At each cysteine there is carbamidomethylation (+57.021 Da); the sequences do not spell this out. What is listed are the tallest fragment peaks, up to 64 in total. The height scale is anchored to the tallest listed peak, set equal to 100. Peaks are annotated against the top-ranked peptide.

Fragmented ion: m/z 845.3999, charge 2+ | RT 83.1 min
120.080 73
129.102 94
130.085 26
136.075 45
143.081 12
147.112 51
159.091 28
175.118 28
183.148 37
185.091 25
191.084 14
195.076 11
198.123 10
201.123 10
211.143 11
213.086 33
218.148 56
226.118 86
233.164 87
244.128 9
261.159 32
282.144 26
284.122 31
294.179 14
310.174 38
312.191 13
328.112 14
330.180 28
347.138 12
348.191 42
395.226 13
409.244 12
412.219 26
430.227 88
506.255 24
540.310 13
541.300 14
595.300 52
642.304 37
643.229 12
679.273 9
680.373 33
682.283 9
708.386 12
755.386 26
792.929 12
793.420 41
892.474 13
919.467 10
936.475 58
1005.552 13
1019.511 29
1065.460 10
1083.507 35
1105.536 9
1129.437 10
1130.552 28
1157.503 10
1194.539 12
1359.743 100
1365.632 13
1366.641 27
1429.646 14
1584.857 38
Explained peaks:
Imm-F	120.080
y1-H2O	129.102
y1-NH3	130.085
Imm-Y	136.075
y1	147.112
a2	233.164
b2	261.159
y2	310.174
b3-H2O	330.180
SMQ internal	347.138
b3	348.191
y3	409.244
y5	595.300
y6	708.386
y9	936.475
y10-CH4SO	1019.511
y10	1083.507
y11-NH3	1194.539
y13	1429.646
Top hit: FISMQM[Oxidation]GGNLGEVYK (99%)
Formula: C74H116N18O23S2 | Theoretical neutral mass: 1688.7902 Da | Backbone bonds with an ion: 9 of 14 | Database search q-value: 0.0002 | Observed mass: 1688.785 Da

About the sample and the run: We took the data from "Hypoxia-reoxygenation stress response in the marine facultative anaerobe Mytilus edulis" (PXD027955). The sample is from Mytilus edulis. Recorded for this sample: material: digestive gland mitochondria; extract: phosphoprotein enrichment; treatment: hypoxia-reoxygenation (10 min anoxia, 15 min reoxygenation). Digestion enzyme: trypsin. Acquired on Q Exactive.